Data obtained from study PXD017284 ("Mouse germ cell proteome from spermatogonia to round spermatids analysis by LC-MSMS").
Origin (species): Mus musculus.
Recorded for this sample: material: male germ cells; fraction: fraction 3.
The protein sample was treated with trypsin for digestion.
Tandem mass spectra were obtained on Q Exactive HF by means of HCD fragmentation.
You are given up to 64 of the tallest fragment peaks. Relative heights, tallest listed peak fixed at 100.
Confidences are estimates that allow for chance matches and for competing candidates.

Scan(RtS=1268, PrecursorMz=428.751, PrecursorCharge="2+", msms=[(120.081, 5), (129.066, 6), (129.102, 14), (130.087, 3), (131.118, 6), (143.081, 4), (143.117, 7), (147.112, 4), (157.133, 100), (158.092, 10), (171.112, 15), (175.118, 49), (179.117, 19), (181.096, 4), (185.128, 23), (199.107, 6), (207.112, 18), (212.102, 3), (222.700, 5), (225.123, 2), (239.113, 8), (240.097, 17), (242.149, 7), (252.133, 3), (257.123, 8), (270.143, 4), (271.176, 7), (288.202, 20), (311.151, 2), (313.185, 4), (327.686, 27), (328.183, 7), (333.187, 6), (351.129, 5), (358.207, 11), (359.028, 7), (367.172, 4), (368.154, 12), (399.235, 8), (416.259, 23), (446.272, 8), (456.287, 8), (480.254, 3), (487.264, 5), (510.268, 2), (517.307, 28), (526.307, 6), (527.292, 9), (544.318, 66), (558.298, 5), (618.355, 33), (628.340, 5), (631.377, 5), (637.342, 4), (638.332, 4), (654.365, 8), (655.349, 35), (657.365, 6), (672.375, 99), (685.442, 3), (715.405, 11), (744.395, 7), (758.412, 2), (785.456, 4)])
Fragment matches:
175.118 y1
288.202 y2
416.259 y3
544.318 y4
672.375 y5
785.456 y6
185.128 b2
313.185 b3
158.092 y1-17
271.176 y2-17
399.235 y3-17
526.307 y4-18
527.292 y4-17
655.349 y5-17
157.133 a2
242.149 internal LQ
257.123 internal QQ
Peptide call: ALQQQLR
Estimated probability: 0.99
Other contenders: none found
Mods: none
Formula: C36H65N13O11
Monoisotopic mass: 855.4926 Da
Share of listed intensity explained: 56%
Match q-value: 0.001
Protein match: tRNA-dihydrouridine(47) synthase [NAD(P)(+)]-like (Dus3l, Q91XI1)
Precursor neutral mass: 855.487 Da
Stretches of unproven order: none